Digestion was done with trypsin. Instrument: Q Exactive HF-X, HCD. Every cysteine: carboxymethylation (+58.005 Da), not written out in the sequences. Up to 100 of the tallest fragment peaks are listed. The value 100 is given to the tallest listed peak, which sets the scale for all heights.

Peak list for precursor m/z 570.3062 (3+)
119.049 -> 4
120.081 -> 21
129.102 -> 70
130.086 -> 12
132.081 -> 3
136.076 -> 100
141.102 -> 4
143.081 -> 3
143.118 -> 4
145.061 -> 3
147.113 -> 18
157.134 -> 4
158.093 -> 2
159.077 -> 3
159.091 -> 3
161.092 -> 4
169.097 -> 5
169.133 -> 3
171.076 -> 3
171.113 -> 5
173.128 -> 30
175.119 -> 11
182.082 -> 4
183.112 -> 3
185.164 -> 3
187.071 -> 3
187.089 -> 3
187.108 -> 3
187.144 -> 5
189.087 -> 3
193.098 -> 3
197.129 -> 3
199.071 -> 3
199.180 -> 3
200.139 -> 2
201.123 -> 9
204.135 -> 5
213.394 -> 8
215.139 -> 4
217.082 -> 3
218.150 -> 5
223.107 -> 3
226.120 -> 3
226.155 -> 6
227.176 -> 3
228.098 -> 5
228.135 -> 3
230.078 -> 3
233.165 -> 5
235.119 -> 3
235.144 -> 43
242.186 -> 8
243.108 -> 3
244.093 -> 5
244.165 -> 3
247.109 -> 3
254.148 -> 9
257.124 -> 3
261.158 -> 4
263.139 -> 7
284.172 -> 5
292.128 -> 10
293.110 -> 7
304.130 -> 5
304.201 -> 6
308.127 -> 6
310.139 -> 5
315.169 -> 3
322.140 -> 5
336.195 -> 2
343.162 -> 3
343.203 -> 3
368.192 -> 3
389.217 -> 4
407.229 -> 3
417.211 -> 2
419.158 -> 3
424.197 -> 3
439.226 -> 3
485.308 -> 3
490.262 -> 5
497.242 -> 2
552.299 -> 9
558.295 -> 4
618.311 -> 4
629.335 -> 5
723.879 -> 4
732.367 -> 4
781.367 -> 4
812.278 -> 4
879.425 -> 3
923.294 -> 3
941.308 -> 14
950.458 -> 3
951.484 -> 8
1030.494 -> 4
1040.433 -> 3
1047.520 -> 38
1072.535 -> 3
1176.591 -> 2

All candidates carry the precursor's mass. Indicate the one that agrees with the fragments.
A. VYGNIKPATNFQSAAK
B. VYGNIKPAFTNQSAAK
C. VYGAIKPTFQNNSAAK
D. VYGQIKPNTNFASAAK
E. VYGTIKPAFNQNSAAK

Result: E, VYGTIKPAFNQNSAAK.

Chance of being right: 99%
Identified fragments:
147.113 → y1
218.150 → y2
490.262 → y5
618.311 → y6
732.367 → y7
879.425 → y8
950.458 → y9
1047.520 → y10
723.879 → y14²⁺
263.139 → b2
129.102 → y1-H2O
130.086 → y1-NH3
200.139 → y2-H2O
201.123 → y2-NH3
1030.494 → y10-NH3
407.229 → b8-NH3²⁺
235.144 → a2
304.130 → internal YGT-H2O
322.140 → internal YGT
120.081 → F immonium
136.076 → Y immonium